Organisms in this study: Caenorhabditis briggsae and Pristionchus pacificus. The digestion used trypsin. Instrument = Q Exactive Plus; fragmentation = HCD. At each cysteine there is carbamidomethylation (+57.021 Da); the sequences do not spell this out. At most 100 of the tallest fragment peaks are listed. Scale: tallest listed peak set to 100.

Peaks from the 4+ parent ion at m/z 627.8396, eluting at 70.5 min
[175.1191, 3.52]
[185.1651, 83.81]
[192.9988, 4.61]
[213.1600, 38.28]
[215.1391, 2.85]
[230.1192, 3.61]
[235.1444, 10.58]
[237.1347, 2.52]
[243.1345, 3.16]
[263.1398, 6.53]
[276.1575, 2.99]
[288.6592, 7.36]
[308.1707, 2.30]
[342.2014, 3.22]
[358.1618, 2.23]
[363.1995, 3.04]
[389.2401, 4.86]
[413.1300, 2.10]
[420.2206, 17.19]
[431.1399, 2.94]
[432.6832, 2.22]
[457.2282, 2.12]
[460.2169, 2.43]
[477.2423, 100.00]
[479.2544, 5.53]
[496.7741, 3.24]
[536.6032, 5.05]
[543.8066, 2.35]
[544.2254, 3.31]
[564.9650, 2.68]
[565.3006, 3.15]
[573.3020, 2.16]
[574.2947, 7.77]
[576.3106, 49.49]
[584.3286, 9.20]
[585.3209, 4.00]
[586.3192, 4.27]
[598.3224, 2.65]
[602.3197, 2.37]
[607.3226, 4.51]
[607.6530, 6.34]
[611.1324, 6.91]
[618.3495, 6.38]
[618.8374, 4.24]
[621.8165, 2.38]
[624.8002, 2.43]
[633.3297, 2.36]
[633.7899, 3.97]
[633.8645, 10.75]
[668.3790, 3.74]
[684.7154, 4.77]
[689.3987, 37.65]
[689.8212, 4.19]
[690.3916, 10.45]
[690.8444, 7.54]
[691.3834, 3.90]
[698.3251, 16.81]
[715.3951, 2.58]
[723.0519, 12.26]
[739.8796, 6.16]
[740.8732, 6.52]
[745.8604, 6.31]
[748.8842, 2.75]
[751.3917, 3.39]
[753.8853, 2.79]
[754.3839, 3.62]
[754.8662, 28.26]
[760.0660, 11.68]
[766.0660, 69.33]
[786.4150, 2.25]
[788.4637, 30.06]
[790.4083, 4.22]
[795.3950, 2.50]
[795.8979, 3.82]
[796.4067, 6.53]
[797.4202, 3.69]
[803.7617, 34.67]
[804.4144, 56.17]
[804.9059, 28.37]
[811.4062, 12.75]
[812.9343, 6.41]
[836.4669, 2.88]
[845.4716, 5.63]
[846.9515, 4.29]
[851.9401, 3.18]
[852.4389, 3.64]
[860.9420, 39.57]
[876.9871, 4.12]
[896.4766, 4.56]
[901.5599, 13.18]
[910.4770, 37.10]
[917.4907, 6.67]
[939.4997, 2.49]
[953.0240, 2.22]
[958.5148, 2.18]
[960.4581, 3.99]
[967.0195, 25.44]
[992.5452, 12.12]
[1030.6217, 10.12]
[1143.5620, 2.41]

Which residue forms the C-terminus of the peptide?
R, arginine.

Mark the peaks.
175.1191 is y1, 363.1995 is y3, 420.2206 is y4, 477.2423 is y5, 576.3106 is y6, 288.6592 is y6++, 689.3987 is y7, 788.4637 is y8, 584.3286 is y11++, 633.8645 is y12++, 691.3834 is y13++, 748.8842 is y14++, 812.9343 is y15++, 876.9871 is y16++, 684.7154 is y19+++, 723.0519 is y20+++, 766.0660 is y21+++, 803.7617 is y22+++, 213.1600 is b2, 342.2014 is b3, 457.2282 is b4, 621.8165 is b11++, 739.8796 is b13++, 536.6032 is b14+++, 860.9420 is b15++, 574.2947 is b15+++, 910.4770 is b16++, 607.3226 is b16+++, 967.0195 is b17++, 460.2169 is y5-NH3, 230.1192 is y5-H2O++, 795.3950 is b14-H2O++, 851.9401 is b15-H2O++, 958.5148 is b17-NH3++, 185.1651 is a2, 215.1391 is int LE-CO, 237.1347 is int VH, 243.1345 is int LE, 358.1618 is int LED, 431.1399 is int EDAD, 607.6530 is b16+++ isotope, 795.8979 is b14-H2O++ isotope, 796.4067 is b14-H2O++ 2nd isotope, 852.4389 is b15-H2O++ isotope

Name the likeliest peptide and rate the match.
VLEDADLKKDDVHEIVLVGGSTR [confident, 99%]

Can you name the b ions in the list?
b2, b3, b4, b11, b13, b14, b15, b16 and b17.

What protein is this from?
Endoplasmic reticulum chaperone BIP (WBGene00305139, A0A8R1Z6A9, Pristionchus pacificus), residues 346 to 368.

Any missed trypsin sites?
2, after K8 and K9.

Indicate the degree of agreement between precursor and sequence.
The deviation from the calculated m/z of 627.8381 is +2.5 ppm.